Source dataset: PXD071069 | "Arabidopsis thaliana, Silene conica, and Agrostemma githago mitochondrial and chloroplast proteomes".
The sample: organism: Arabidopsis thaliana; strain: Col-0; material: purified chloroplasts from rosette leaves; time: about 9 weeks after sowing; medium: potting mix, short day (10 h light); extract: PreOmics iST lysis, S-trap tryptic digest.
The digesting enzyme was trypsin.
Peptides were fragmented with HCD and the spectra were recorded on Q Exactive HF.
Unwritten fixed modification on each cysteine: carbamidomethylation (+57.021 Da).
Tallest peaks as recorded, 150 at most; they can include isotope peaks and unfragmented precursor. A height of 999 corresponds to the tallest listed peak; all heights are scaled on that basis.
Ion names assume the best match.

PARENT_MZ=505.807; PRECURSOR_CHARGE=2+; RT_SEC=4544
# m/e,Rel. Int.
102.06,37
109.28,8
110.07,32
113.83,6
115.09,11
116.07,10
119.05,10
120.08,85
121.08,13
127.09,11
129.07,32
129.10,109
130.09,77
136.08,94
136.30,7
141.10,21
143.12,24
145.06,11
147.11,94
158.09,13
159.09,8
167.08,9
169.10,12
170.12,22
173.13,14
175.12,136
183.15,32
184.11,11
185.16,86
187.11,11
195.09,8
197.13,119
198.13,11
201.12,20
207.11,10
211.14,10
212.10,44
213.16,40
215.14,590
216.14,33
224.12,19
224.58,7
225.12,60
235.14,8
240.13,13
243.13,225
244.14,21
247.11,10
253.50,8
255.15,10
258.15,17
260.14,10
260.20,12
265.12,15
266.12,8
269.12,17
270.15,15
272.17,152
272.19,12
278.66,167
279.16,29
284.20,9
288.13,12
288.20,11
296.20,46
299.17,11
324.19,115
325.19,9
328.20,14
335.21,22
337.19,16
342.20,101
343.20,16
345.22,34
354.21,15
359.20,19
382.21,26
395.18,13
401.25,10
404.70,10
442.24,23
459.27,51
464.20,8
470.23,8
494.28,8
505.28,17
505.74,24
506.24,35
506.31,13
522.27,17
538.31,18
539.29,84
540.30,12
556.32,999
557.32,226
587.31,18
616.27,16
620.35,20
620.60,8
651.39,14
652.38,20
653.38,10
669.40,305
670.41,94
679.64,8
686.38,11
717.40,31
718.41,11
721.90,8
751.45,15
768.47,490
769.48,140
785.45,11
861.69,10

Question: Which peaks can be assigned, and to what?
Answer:
175.12: y1+ +R
288.20: y2+ +I
345.22: y3+ +G
459.27: y4+ +N
556.32: y5+ +P
278.66: y5++
669.40: y6+ +L
335.21: y6++
768.47: y7+ +V
243.13: b2+ +EI
342.20: b3+ +V
158.09: y1-NH3+
328.20: y3-NH3+
442.24: y4-NH3+
539.29: y5-NH3+
270.15: y5-NH3++
652.38: y6-NH3+
751.45: y7-NH3+
225.12: b2-H2O+
324.19: b3-H2O+
102.06: a1+
215.14: a2+
183.15: internal-LP-CO
184.11: internal-PN-CO
185.16: internal-IV-CO
211.14: internal-LP
212.10: internal-PN
213.16: internal-IV
269.12: internal-PNG
382.21: internal-LPNG
216.14: a2+ isotope
244.14: b2+ isotope
279.16: y5++ isotope
325.19: b3-H2O+ isotope
343.20: b3+ isotope
540.30: y5-NH3+ isotope
557.32: y5+ isotope
670.41: y6+ isotope
769.48: y7+ isotope

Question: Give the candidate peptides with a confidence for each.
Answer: EIVLPNGIR
Estimated probability: 90%

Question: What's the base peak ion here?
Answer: The ion at m/z 556.32 is y5+, corresponding to the last 5 residues (PNGIR), charge 1+.

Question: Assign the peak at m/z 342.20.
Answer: m/z 342.20 represents b3+, namely the first 3 residues (EIV), charge 1+.